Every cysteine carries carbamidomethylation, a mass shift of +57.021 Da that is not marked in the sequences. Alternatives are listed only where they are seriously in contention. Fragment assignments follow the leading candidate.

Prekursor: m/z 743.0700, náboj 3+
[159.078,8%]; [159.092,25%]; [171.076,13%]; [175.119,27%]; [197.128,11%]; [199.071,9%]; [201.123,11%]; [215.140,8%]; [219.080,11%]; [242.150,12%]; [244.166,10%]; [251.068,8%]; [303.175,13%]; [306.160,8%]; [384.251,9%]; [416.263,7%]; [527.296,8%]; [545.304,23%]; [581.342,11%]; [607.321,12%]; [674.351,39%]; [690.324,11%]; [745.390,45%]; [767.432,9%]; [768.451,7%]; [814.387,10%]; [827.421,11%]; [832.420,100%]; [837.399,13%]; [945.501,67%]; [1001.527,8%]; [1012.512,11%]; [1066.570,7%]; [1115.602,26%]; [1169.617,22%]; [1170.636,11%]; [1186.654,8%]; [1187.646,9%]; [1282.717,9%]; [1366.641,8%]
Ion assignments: y1 at 175.119; y2 at 303.175; y3 at 416.263; y4 at 545.304; y5 at 674.351; y6 at 745.390; y7 at 832.420; y8 at 945.501; y10 at 1115.602; y11 at 1186.654; b11 at 1169.617; b12 at 1282.717; y4-H2O at 527.296; b7-NH3 at 767.432; internal-SA at 159.078; internal-LS at 201.123; internal-LQ at 242.150
Ranked matches:
1. KVSAQ(+0.98)RLQEAGILSAEELQR - about even
2. KVSAQRLQ(+0.98)EAGILSAEELQR - about even

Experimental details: Biological source: Homo sapiens. Sample conditions: material: colon mucosa biopsy (sigmoid); clinical group: ulcerative colitis (non-inflamed tissue); method: nanoLC C18, Q Exactive Plus, positive DDA, label-free. The proteins were cleaved with trypsin. Fragmented using HCD.